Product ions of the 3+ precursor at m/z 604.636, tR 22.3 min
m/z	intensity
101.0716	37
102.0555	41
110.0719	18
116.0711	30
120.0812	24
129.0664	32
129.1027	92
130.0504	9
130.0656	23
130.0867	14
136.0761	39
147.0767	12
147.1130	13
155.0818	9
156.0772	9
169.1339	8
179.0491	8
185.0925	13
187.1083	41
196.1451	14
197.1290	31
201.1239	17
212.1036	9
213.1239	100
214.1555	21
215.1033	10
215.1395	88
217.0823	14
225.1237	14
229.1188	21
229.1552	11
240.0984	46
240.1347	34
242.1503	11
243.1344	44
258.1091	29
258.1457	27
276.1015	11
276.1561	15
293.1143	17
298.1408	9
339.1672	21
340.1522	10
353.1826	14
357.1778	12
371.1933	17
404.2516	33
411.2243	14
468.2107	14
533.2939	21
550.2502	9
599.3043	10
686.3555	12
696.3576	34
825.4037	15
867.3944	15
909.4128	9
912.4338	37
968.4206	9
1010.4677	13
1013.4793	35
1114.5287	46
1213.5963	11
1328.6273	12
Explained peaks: y1+ +K at 147.1130; y2+ +E at 276.1561; y3+ +K at 404.2516; y4+ +E at 533.2939; y5+ +Y at 696.3576; y6+ +E at 825.4037; y7+ +S at 912.4338; y8+ +T at 1013.4793; y9+ +T at 1114.5287; y10+ +V at 1213.5963; y11+ +D at 1328.6273; b2+ +IE at 243.1344; b3+ +Q at 371.1933; b5+ +LD at 599.3043; y1-H2O+ at 129.1027; y1-NH3+ at 130.0867; y2-H2O+ at 258.1457; b2-H2O+ at 225.1237; b3-H2O+ at 353.1826; a2+ at 215.1395; int QLD at 357.1778; int EYEK at 550.2502; imm. Q at 101.0716; imm. E at 102.0555; imm. Y at 136.0761
Best match: IEQLDVTTSEYEKEK, 99%
Molecular formula: C78H126N18O31; Intensity explained: 49%; From protein: 60 kDa heat shock protein, mitochondrial (HSPD1, P10809); Taxon: Homo sapiens; Precursor neutral mass: 1810.886 Da; Order not fixed by the main ion series: I1-E2

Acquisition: Taxon: Homo sapiens. The method of fragmentation was HCD.